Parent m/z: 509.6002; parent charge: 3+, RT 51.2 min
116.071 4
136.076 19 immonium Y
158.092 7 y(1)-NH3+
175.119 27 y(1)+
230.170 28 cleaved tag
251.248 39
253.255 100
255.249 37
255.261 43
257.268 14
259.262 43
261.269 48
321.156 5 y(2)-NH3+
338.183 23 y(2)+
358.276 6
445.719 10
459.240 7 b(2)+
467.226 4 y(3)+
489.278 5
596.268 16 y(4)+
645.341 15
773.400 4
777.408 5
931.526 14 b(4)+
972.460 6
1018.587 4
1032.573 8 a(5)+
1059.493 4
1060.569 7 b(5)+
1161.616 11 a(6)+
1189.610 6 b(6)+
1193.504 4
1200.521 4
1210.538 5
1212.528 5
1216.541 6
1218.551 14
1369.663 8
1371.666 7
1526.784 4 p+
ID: (tmt)-NDK(tmt)DEEYR (99%)
Mods: a TMT 6/10/11-plex tag on the N-terminus and a TMT 6/10/11-plex tag on K3
Precursor error: +0.6 ppm
Matched intensity: 30%
Cleavages seen: 5 of 7
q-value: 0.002
Protein: Proteasomal ubiquitin receptor ADRM1 (MGAL_10B066593, A0A8B6FA13)
Location: 109-116
Protein's organism: Mytilus galloprovincialis
Neutral mass: 1525.779 Da
Order not fixed by the main ion series: N1-D2, K3-D4

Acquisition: The sample is from Mytilus galloprovincialis. Experimental condition: material: oocytes; multiplexed conditions: seawater control, DMSO 1.5 M, ethylene glycol 1.5 M, each cryoprotectant with flash freezing or monitored slow freezing; fraction: 1. Protein digestion was performed with trypsin. Source instrument: LTQ Orbitrap Elite.